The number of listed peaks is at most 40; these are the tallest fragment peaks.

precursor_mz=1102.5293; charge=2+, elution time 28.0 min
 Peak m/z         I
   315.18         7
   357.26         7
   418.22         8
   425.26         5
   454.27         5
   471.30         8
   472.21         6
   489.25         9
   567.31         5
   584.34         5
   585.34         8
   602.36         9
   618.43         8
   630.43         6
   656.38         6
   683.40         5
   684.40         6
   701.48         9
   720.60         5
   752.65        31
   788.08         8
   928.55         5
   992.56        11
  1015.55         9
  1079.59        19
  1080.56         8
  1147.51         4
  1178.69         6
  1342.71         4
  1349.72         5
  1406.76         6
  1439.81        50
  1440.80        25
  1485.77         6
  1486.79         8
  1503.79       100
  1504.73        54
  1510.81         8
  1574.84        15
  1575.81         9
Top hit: LVSSNEAPGGNVSGTTDM[Oxidation]NPIK - 90%
PTMs: oxidation on M18
Calculated monoisotopic mass: 2203.0427 Da
Error: +0.6 ppm
Share of listed intensity explained: 68%
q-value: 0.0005
Observed mass: 2203.044 Da
Peak labels: 357.26 -> y3; 471.30 -> y4; 618.43 -> y5; 992.56 -> y9; 1079.59 -> y10; 1178.69 -> y11; 1349.72 -> y13; 1406.76 -> y14; 1503.79 -> y15; 752.65 -> y15++; 1574.84 -> y16; 788.08 -> y16++; 630.43 -> b6; 701.48 -> b7; 454.27 -> y4-NH3; 1485.77 -> y15-H2O; 1486.79 -> y15-NH3; 683.40 -> b7-H2O; 684.40 -> b7-NH3; 602.36 -> a6; 1342.71 -> a15; 1080.56 -> y10 iso1; 1504.73 -> y15 iso1; 1575.81 -> y16 iso1

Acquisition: Experimental condition: organism: enrichment culture (Acetobacterium wieringae and Comamonas sp.); material: cells; medium: H2/bicarbonate minimal medium; treatment: isoprene; time: 10 days. Enzyme used for proteolysis: trypsin. Spectra were recorded on Orbitrap Fusion Lumos using HCD fragmentation. Low-resolution MS/MS; allow 0.5 m/z on fragment masses.